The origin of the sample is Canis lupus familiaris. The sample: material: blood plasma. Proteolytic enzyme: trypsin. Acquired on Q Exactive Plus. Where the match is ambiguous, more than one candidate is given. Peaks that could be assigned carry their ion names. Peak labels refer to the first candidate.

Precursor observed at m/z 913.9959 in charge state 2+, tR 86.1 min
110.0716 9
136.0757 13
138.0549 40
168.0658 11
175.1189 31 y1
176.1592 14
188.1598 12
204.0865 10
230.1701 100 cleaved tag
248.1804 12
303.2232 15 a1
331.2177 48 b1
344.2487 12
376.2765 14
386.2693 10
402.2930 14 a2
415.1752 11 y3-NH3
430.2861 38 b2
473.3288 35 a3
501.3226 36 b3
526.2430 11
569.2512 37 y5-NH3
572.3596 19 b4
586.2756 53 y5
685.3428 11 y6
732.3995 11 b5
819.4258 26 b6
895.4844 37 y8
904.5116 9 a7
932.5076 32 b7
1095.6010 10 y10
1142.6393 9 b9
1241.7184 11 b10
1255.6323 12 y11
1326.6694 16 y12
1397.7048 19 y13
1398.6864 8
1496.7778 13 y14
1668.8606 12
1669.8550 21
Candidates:
* (+229.16)-TVAAC(+57.02)SLPIVPGPC(+57.02)R: 0.99
Molecular formula: C76[13C]4H136N21[15N]O22S2 | Precursor mass error: +1.5 ppm | Share of listed intensity explained: 76% | Backbone bonds with an ion: 10 of 14 | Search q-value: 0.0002 | Measured neutral mass: 1825.977 Da